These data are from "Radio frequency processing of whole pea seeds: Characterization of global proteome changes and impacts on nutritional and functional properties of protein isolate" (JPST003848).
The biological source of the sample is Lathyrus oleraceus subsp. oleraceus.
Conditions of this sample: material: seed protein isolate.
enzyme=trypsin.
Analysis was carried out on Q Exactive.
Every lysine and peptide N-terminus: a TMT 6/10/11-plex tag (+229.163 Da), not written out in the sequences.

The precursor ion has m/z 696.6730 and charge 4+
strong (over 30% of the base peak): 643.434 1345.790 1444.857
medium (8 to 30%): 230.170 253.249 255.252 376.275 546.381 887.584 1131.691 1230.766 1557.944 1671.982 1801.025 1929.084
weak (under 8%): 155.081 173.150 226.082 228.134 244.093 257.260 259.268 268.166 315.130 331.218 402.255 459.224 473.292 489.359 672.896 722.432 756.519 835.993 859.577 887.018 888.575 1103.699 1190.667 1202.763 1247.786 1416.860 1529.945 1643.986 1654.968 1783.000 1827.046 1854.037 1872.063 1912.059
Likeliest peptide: TAAGKPFVDVLNEAGVLPGIK
Probability correct: 99%
Error: +2.3 ppm
Explained peaks: 1345.790 = b9; 643.434 = y4; 1444.857 = b10; 1557.944 = b11; 1801.025 = b13; 1671.982 = b12; 546.381 = y3; 376.275 = y1; 1929.084 = b15; 1131.691 = b7; 230.170 = tag ion; 1230.766 = b8; 1872.063 = b14; 489.359 = y2; 756.519 = y5; 1103.699 = a7; 1529.945 = a11; 1202.763 = a8; 1416.860 = a10; 155.081 = internal PG; 459.224 = internal PFVD; 244.093 = internal NE; 1643.986 = a12; 1912.059 = b15-NH3; 331.218 = b1; 473.292 = b3; 402.255 = b2; 226.082 = internal NE-H2O; 228.134 = internal LN; 1854.037 = b14-H2O; 1783.000 = b13-H2O; 268.166 = internal LPG; 315.130 = internal NEA; 1654.968 = b12-NH3